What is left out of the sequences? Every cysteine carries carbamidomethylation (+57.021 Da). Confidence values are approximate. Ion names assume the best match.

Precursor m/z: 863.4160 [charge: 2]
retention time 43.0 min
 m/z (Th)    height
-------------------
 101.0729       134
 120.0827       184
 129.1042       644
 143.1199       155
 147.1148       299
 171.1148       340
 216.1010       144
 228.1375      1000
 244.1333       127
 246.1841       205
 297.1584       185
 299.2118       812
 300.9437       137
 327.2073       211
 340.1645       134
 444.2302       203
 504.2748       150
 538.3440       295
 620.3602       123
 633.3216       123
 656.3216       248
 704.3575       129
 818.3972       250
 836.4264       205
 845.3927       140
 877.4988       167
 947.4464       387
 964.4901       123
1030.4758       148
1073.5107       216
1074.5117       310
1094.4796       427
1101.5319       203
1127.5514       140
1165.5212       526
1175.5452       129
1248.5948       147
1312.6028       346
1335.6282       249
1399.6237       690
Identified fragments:
| m/z | ion |
|---|---|
| 147.1148 | y1 |
| 246.1841 | y2 |
| 504.2748 | y4 |
| 633.3216 | y5 |
| 704.3575 | y6 |
| 818.3972 | y7 |
| 947.4464 | y8 |
| 1094.4796 | y9 |
| 1165.5212 | y10 |
| 1312.6028 | y11 |
| 1399.6237 | y12 |
| 171.1148 | b2 |
| 228.1375 | b3 |
| 327.2073 | b4 |
| 129.1042 | y1-H2O |
| 1248.5948 | y11-CH4SO |
| 1335.6282 | y12-CH4SO |
| 143.1199 | a2 |
| 299.2118 | a4 |
| 244.1333 | GVS internal |
| 120.0827 | imm F |
Likeliest peptide: VAGVSFAM[+15.9949]ENAEEEVK (0.99)
Modified residues: oxidation on M8; Calculated monoisotopic mass: 1724.7927 Da; Intensity explained: 69%; Bonds covered: 13 of 15; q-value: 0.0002; Precursor neutral mass: 1724.817 Da

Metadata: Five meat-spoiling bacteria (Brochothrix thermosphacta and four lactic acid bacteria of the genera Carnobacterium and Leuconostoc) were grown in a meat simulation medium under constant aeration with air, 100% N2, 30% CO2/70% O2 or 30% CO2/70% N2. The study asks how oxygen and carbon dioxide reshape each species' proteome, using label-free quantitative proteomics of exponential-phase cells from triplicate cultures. Sample details: material: bacterial cells; medium: meat simulation medium; time: exponential growth phase. Enzyme used for proteolysis: trypsin. Peptides were fragmented with HCD and the spectra were recorded on Q Exactive HF-X.